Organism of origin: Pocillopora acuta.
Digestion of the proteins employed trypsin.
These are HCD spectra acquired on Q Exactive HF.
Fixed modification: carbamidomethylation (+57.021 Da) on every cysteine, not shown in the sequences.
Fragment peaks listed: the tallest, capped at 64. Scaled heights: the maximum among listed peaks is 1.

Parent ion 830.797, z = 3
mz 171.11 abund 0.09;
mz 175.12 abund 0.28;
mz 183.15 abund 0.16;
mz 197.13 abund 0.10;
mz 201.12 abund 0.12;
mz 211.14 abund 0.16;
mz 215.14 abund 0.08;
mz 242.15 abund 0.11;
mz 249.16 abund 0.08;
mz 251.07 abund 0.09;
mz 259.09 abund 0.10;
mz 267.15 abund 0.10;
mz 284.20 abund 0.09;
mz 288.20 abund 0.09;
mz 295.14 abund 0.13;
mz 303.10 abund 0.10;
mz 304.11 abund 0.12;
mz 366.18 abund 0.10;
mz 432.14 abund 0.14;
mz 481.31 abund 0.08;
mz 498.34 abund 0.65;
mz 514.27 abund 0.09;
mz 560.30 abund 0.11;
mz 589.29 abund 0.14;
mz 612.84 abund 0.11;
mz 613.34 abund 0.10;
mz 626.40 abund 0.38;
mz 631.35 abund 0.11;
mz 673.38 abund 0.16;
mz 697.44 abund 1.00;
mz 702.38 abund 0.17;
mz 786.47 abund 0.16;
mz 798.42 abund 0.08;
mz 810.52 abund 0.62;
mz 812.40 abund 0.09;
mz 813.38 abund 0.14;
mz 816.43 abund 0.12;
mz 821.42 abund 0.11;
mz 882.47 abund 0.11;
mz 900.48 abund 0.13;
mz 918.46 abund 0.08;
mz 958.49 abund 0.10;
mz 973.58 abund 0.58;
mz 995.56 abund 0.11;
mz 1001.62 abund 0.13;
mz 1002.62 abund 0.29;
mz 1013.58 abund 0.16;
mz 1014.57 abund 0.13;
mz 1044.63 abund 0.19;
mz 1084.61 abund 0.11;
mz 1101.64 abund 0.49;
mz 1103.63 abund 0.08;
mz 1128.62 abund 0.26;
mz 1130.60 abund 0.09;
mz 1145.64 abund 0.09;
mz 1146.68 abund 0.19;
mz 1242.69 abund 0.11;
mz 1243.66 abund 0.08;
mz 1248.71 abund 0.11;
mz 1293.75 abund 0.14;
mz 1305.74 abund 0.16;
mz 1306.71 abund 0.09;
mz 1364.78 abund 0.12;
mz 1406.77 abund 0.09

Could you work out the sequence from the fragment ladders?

Since the precursor at m/z 830.797 has charge 3+, its neutral mass is 2489.369 Da.

y ladder, starting at 19.018 for water plus a proton, read from the C-terminus:
y1 175.12: +156.10 = R
y2 288.20: +113.08 = L/I
y4 498.34: +210.14 = a gap, perhaps L/I + P
y5 626.40: +128.06 = Q
y6 697.44: +71.04 = A
y7 810.52: +113.08 = L/I
y8 973.58: +163.06 = Y
y9 1044.63: +71.05 = A
y10 1101.64: +57.01 = G
y11 1248.71: +147.07 = F
y12 1305.74: +57.03 = G
y13 1406.77: +101.03 = T
What is left from the last y ion to MH+: 1083.61 = a stretch of undetermined residues

For the b series, read from the N-terminus and start from a proton (1.007):
b2 171.11: +170.10 = a gap, perhaps A + V, or G + L/I
b3 284.20: +113.09 = L/I
b? 631.35: +347.15 = a stretch of undetermined residues
b? 702.38: +71.03 = A
b? 900.48: +198.10 = a gap, perhaps P + T
b? 1013.58: +113.10 = L/I
b? 1084.61: +71.03 = A
b? 1242.69: +158.08 = a gap, perhaps A + S, or G + T

The steps fix [170.10 Da]L[347.15 Da]A[198.10 Da]LATGFGAYLAQ[210.14 Da]LR, where a mass stands for residues that they leave open. Mass does not tell L from I, so L stands for either.

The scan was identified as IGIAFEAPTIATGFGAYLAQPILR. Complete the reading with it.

170.10 = IG (calculated 170.106)
347.15 = AFE (calculated 347.148)
198.10 = PT (calculated 198.100)
210.14 = PI (calculated 210.137)
The whole peptide comes to 2489.368 Da, against 2489.369 measured.

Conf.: 99%
Labelled peaks: 697.44 is y6; 498.34 is y4; 810.52 is y7; 973.58 is y8; 1101.64 is y10; 626.40 is y5; 175.12 is y1; 1044.63 is y9; 702.38 is b7; 183.15 is internal PI-CO; 1013.58 is b10; 211.14 is internal PI; 1305.74 is y12; 900.48 is b9; 1084.61 is b11; 242.15 is internal GIA; 1242.69 is b13; 882.47 is b9-H2O; 1248.71 is y11; 995.56 is b10-H2O; 631.35 is b6; 613.34 is b6-H2O; 197.13 is internal TI-H2O; 284.20 is b3; 1406.77 is y13; 288.20 is y2; 171.11 is b2; 215.14 is internal TI; 481.31 is y4-NH3